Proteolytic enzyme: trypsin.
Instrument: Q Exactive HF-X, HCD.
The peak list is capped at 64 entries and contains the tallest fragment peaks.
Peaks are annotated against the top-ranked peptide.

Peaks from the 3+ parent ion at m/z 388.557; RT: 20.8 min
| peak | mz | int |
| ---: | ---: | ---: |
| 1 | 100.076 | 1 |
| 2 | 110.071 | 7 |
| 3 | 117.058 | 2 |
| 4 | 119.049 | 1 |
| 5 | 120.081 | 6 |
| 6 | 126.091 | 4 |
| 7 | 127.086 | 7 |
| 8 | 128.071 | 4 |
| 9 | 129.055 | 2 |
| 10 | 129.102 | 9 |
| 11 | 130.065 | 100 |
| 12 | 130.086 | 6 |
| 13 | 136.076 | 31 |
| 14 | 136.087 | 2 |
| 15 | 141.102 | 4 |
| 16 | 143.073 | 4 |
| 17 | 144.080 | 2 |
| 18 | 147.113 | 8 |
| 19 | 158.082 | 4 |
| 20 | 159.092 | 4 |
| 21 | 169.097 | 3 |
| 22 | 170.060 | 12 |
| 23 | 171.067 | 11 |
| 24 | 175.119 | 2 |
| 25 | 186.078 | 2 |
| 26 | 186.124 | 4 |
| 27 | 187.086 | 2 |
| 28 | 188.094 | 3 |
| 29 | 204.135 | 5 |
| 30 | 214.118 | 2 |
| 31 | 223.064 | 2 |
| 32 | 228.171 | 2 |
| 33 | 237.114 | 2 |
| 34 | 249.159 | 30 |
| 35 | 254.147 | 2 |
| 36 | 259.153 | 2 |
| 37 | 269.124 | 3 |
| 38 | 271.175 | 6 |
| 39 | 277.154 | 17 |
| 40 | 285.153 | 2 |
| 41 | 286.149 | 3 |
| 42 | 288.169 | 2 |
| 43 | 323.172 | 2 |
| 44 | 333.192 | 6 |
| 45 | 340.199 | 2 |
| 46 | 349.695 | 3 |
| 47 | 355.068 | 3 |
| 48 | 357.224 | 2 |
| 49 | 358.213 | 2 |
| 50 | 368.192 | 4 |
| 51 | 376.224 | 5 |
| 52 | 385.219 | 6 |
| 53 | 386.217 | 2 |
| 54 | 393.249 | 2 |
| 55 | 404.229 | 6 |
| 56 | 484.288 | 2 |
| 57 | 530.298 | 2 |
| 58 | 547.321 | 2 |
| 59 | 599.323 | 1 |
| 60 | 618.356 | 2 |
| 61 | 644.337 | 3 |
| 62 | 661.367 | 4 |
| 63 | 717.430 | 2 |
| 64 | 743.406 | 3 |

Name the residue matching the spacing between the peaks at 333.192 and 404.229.
With a residue mass of 71.037, alanine (A) matches the gap of 71.037.

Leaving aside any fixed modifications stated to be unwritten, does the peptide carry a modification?
Yes, it bears carbamylation on K4.

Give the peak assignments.
147.113,y1
333.192,y2
404.229,y3
277.154,b2
376.224,b3
547.321,b4
661.367,b5
129.102,y1-H2O
130.086,y1-NH3
386.217,y3-H2O
358.213,b3-H2O
530.298,b4-NH3
644.337,b5-NH3
743.406,b6-NH3
249.159,a2
285.153,int(NVA)
385.219,int(VK[Carbamyl]N)
484.288,int(VK[Carbamyl]NV)
136.076,Y immonium
159.092,W immonium

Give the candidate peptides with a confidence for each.
YIVK[Carbamyl]NVAWK, probability 0.90

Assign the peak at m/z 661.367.
What appears at m/z 661.367 is b5, namely the first 5 residues (YIVKN), charge 1+.